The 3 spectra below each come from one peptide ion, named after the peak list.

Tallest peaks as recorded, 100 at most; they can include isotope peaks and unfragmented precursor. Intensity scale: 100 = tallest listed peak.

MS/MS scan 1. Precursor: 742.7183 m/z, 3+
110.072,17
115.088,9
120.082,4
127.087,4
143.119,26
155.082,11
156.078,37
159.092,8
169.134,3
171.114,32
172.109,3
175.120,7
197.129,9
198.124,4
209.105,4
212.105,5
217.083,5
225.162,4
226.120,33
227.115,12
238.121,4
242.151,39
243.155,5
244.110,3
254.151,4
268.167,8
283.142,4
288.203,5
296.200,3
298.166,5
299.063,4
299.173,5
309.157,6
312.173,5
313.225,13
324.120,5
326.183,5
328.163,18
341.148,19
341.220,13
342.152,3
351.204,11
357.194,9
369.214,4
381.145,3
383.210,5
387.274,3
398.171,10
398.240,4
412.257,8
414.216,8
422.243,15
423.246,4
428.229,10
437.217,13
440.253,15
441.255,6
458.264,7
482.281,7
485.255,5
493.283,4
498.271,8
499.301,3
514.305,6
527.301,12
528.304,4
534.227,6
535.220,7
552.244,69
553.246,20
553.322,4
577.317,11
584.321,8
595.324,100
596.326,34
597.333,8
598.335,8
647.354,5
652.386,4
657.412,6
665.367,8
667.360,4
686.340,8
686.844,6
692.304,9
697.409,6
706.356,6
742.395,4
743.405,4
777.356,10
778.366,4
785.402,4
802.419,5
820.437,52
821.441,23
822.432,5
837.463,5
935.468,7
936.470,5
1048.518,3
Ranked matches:
1. AVAVWGIGTPGGPQDPQPGLTAH (high)
Monoisotopic mass: 2225.1229 Da
Order not fixed by the main ion series: A1-V2, G8-T9, P10-Q14, P16-Q17, G19-L20
Marked peaks: immonium H 110.072 | int(PG-28) 127.087 | a2 143.119 | int(PG) 155.082 | y1 156.078 | immonium W 159.092 | b2 171.114 | int(PQ-28) 198.124 | y2-18 209.105 | int(PGG) 212.105 | int(PQ) 226.120 | y2 227.115 | b3 242.151 | b3 M+1 243.155 | int(WG) 244.110 | int(PGL) 268.167 | int(GPQ) 283.142 | y6(2+) 298.166 | int(PGGP) 309.157 | a4 313.225 | y3 328.163 | int(PQD) 341.148 | b4 341.220 | int(PQD) M+1 342.152 | int(AVW) 357.194 | int(IGTP) 369.214 | int(GPQD) 398.171 | int(AVWG) 414.216 | int(PGGPQ) 437.217 | int(PGLTA) 440.253 | int(PGLTA) M+1 441.255 | int(PQPGL) 493.283 | y5 498.271 | b5 527.301 | b5 M+1 528.304 | int(PGGPQD) 552.244 | int(PGGPQD) M+1 553.246 | y6-18 577.317 | b6 584.321 | y6 595.324 | y6 M+1 596.326 | y6 M+2 597.333 | y14(2+) 686.340 | y14(2+) M+1 686.844 | b7 697.409 | y7-17 706.356 | y8-18 802.419 | y8 820.437 | y8 M+1 821.441 | b9-18 837.463 | y9 935.468 | y9 M+1 936.470

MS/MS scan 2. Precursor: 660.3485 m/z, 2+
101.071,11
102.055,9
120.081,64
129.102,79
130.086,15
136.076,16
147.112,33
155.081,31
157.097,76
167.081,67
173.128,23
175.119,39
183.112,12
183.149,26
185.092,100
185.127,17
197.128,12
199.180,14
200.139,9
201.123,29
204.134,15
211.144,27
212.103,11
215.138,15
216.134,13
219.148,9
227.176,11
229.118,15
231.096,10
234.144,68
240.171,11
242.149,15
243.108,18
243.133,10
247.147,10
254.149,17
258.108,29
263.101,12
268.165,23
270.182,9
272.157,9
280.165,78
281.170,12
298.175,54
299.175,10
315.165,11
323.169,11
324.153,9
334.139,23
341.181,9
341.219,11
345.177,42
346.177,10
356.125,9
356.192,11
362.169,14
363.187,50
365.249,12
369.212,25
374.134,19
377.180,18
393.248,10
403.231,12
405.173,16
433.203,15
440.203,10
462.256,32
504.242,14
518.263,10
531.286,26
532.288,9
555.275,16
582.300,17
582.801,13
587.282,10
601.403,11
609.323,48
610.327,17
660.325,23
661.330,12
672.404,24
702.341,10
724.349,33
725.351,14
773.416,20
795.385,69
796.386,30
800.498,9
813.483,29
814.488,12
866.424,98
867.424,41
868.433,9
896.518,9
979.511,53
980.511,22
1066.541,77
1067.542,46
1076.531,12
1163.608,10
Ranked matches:
1. [+43.0058]-LPSLAADFVESK (high)
Monoisotopic mass: 1318.6769 Da
Order not fixed by the main ion series: none
Marked peaks: immonium E 102.055 | immonium F 120.081 | a1 129.102 | y1-17 130.086 | y1 147.112 | b1 157.097 | int(PS-18) 167.081 | int(SL-28) 173.128 | int(SL-18) 183.112 | int(PS) 185.092 | int(LA) 185.127 | int(SL) 201.123 | y2-18 216.134 | int(VE) 229.118 | y2 234.144 | b2 254.149 | int(AAD) 258.108 | int(DF) 263.101 | int(PSL-18) 280.165 | int(PSL-18) M+1 281.170 | int(PSL) 298.175 | b3-18 323.169 | int(ADF) 334.139 | b3 341.181 | y3-18 345.177 | y3-18 M+1 346.177 | int(DFV) 362.169 | y3 363.187 | int(PSLA) 369.212 | int(AADF) 405.173 | y4 462.256 | int(PSLAAD) 555.275 | y11(2+) 582.300 | y11(2+) M+1 582.801 | y5 609.323 | y5 M+1 610.327 | y6 724.349 | y6 M+1 725.351 | y7 795.385 | y7 M+1 796.386 | y8 866.424 | y8 M+1 867.424 | y8 M+2 868.433 | y9 979.511 | y9 M+1 980.511 | y10 1066.541 | y10 M+1 1067.542

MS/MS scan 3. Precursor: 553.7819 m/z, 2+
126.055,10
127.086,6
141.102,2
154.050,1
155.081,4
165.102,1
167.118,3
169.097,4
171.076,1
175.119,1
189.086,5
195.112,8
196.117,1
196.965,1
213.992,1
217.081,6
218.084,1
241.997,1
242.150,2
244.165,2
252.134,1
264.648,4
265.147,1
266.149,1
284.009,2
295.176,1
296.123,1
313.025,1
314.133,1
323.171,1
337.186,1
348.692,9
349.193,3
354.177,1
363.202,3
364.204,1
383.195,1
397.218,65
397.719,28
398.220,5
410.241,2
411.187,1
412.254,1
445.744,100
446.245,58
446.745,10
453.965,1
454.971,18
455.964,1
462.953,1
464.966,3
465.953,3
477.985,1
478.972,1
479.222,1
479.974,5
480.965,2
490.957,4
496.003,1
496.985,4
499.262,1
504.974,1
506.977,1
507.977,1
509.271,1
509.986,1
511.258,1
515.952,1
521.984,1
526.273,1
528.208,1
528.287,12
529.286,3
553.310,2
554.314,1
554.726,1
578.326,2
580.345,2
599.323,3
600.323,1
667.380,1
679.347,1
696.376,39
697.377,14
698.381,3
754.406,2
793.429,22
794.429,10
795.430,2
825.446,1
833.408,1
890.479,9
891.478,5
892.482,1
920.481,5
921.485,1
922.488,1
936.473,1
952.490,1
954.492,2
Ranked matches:
1. SEPPPAPGAQR (high)
Monoisotopic mass: 1105.5516 Da
Order not fixed by the main ion series: S1-E2, P7-Q10
Marked peaks: int(PG-28) 127.086 | int(PA-28) 141.102 | int(PG) 155.081 | int(PP-28) 167.118 | int(PA) 169.097 | y1 175.119 | a2 189.086 | int(PP) 195.112 | int(PP) M+1 196.117 | b2 217.081 | b2 M+1 218.084 | y5(2+) 264.648 | y5(2+) M+1 265.147 | int(PPA) 266.149 | b3-18 296.123 | b3 314.133 | int(PAPG) 323.171 | y7(2+) 348.692 | y7(2+) M+1 349.193 | int(PGAQ) 354.177 | int(PPPA) 363.202 | int(PPPA) M+1 364.204 | y8(2+) 397.218 | y8(2+) M+1 397.719 | y8(2+) M+2 398.220 | b4 411.187 | y9(2+) 445.744 | y9(2+) M+1 446.245 | y9(2+) M+2 446.745 | y5-17 511.258 | y5 528.287 | y5 M+1 529.286 | y6 599.323 | y6 M+1 600.323 | y7-17 679.347 | y7 696.376 | y7 M+1 697.377 | y7 M+2 698.381 | y8 793.429 | y8 M+1 794.429 | y8 M+2 795.430 | y9 890.479 | y9 M+1 891.478 | y9 M+2 892.482

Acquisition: Derived from Homo sapiens. How were the ions fragmented? By HCD.